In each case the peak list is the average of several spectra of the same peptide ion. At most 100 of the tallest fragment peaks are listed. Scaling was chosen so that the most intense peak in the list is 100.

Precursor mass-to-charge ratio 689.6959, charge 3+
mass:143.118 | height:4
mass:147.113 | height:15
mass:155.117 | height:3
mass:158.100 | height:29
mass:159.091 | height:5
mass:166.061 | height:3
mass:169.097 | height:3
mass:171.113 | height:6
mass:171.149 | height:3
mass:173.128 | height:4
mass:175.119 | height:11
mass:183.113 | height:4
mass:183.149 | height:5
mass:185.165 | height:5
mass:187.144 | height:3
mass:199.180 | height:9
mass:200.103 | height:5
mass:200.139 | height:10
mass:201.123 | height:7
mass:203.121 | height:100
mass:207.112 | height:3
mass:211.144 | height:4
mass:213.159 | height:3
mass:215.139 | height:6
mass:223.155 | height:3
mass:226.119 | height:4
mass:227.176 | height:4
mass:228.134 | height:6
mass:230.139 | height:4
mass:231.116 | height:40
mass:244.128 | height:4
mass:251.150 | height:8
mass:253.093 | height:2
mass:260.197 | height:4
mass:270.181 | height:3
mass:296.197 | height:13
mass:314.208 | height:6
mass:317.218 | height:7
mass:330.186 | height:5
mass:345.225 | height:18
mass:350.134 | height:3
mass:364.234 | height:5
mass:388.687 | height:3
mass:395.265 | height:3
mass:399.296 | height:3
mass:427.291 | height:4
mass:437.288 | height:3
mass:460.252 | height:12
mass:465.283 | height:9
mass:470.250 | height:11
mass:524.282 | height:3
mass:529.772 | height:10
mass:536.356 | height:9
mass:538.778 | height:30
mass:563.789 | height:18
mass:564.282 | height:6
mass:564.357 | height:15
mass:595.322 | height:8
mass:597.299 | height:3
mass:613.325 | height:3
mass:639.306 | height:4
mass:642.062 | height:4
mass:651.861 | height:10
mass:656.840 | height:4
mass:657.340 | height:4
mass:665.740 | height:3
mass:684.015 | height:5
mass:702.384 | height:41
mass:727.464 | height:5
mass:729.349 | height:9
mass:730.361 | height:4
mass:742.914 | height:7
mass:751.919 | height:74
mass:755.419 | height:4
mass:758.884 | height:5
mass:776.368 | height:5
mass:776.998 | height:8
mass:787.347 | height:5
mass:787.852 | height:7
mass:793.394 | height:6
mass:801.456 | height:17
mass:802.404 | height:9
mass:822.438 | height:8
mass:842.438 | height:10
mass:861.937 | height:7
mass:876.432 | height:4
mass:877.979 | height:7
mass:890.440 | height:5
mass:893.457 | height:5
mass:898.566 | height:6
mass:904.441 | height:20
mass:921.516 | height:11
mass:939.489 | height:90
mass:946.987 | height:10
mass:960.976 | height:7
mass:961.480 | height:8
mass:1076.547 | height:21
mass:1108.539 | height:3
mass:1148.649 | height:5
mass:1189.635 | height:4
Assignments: 147.11 is y_1, 260.20 is y_2, 317.22 is y_3, 563.79 is b_11(2+), 564.28 is b_11(2+) isotope, 613.33 is b_12(2+), 656.84 is b_13(2+), 657.34 is b_13(2+) isotope, 684.02 is p-NH3(3+), 730.36 is b_14(2+), 755.42 is y_7, 758.88 is b_15(2+), 793.39 is b_16-H2O(2+), 802.40 is b_16(2+), 842.44 is y_8, 861.94 is y_17-NH3(2+), 893.46 is b_9-NH3, 904.44 is b_18(2+), 960.98 is b_19(2+), 961.48 is b_19(2+) isotope, 1108.54 is b_11-H2O
ID: GRNRGLAQGTDVSFGSFGLK (90%)
Matched intensity: 15%
Bonds covered: 9 of 19
From protein: Large ribosomal subunit protein uL16 (rplP, P0ADY7)
Protein positions: 15-34
Stretches of unproven order: G1-D11

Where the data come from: The sample comes from Escherichia coli. Spectra were acquired by HCD fragmentation.